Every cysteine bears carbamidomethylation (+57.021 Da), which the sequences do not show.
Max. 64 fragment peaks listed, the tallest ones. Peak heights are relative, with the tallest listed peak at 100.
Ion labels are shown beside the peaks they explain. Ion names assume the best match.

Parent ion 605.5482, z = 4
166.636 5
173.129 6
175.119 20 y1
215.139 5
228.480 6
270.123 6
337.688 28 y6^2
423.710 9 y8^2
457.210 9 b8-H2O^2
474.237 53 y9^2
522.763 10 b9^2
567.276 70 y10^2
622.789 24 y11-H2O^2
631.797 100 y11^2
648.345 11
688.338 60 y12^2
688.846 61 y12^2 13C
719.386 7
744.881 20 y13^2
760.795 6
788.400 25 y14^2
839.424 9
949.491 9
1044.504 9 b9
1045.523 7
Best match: AKQHDYTSLIEWTGDRGQGTR, probability 90%
Modifications: none
Formula: C103H159N33O35
Theoretical neutral mass: 2418.1676 Da
Precursor mass error: -1.6 ppm
Explained intensity: 87%
Bond coverage: 9 of 20
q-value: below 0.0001

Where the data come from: Sample species: Caulobacter vibrioides. Recorded for this sample: strain: NA1000 derivative; material: cells; extract: anti-FLAG co-immunoprecipitation after formaldehyde crosslinking. The digesting enzyme was trypsin. Fragmentation: HCD; instrument: Q Exactive Plus.